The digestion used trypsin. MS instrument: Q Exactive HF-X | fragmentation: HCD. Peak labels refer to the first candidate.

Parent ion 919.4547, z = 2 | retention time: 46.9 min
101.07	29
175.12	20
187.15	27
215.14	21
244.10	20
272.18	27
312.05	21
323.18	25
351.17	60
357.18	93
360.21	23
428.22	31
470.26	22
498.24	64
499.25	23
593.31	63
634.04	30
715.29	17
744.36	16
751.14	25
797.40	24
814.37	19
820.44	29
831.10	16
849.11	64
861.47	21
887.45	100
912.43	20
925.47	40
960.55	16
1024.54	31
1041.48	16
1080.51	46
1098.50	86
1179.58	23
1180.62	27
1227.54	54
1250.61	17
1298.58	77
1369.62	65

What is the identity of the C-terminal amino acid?
R, that is, arginine.

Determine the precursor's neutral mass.
With 1.00728 as the proton mass, (m/z − 1.00728) × 2 = 1836.895 Da.

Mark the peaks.
- y1, 175.12
- y5, 593.31
- y8, 925.47
- y9, 1024.54
- y11, 1180.62
- y13 2+, 744.36
- b4, 351.17
- b5, 498.24
- b7, 715.29
- b8, 814.37
- y8-CH4SO, 861.47
- a4, 323.18
- precursor-CH4SO 2+, 887.45
- immonium Q, 101.07

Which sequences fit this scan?
(pyro)-QPAAFC(cam)GVVGM(ox)KPTYGR
Estimated confidence: 0.99
Probably mixed in: IDQLAAEGEDTYNFPR/2 at m/z 919.95, with y2 272.18, b3 357.18, y6 797.40, y7 912.43, y8 1041.48, y9 1098.50, y10 1227.54, y11 1298.58, y12 1369.62